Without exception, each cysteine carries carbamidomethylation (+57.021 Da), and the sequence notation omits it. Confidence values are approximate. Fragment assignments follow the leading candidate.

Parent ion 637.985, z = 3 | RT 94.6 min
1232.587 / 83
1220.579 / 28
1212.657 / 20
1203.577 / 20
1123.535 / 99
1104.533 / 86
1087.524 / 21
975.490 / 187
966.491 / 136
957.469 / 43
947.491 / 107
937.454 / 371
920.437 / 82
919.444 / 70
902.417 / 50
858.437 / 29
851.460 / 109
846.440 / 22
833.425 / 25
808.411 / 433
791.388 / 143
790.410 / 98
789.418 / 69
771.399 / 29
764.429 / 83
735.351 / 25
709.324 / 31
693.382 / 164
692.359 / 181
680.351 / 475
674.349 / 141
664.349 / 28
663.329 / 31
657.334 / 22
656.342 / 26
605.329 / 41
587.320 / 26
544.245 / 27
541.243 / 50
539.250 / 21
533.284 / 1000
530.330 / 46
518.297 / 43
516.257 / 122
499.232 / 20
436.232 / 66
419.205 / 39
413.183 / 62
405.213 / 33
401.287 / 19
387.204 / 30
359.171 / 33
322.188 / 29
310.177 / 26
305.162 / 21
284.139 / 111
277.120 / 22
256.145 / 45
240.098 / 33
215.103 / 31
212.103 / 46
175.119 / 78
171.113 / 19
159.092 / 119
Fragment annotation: y4 at 533.284, y5 at 680.351, y6 at 808.411, y7 at 937.454, b8 at 975.490, b6 at 692.359, y6-17 at 791.388, b6-18 at 674.349, y4-17 at 516.257, Imm-W at 159.092, PW internal at 284.139, y8 at 1123.535, b9 at 1104.533, b10 at 1232.587, y7-17 at 920.437, y1 at 175.119, y7-18 at 919.444, b7 at 789.418, y3 at 436.232, PWE internal at 413.183, PWEQ internal at 541.243, PN internal at 212.103, PW-28 internal at 256.145, b8-18 at 957.469, b4 at 518.297, b5 at 605.329, y3-17 at 419.205, b3 at 405.213, FPN internal at 359.171, y5-17 at 663.329, b3-18 at 387.204, b7-18 at 771.399, y2 at 322.188, y9 at 1220.579, b5-18 at 587.320, FE internal at 277.120, b9-17 at 1087.524, y2-17 at 305.162, y9-17 at 1203.577
Proposed peptides:
- KFELSSPWEQFPNFR (99%)
Calculated mass: 1910.9315 Da; Matched intensity: 79%; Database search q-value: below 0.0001; Protein match: NADH dehydrogenase [ubiquinone] iron-sulfur protein 3, mitochondrial (g.18776, A0A1B6ERE2); Observed mass: 1910.933 Da; Order taken from the database: K1-E3

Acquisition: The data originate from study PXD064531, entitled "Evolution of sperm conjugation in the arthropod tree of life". Sample details: organism: Cuerna striata; material: spermatostyles (pooled from several males); extract: SDS-PAGE gel slice, in-gel tryptic digest; fraction: gel slice 3. The sample was digested using trypsin. Acquired on Orbitrap Fusion Lumos.